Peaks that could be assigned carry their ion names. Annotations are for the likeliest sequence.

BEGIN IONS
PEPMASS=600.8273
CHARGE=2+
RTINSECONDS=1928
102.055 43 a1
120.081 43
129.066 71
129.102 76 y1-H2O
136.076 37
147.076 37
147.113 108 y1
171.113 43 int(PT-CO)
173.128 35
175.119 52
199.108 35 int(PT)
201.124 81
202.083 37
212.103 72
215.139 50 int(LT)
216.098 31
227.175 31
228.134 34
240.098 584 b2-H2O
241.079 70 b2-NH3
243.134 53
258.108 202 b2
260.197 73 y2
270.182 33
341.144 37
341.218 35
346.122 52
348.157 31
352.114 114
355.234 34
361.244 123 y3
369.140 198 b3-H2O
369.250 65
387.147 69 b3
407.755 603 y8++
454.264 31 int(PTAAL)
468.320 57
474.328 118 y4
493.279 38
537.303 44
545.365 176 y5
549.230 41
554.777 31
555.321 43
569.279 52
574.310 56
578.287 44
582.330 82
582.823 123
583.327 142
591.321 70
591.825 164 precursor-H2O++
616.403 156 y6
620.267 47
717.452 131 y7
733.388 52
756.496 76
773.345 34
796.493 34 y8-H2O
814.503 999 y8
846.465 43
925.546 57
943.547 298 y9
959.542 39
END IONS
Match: EQEPTAALTLK
ID confidence: very strong, 99%
Next best: none found
Chemical formula: C52H89N13O19
Monoisotopic mass: 1199.6398 Da
Matched intensity: 67%
Bond coverage: 9 of 10

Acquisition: Experimental condition: run type: standard. Peptide fragmentation: HCD. The sample consists of synthetic peptides.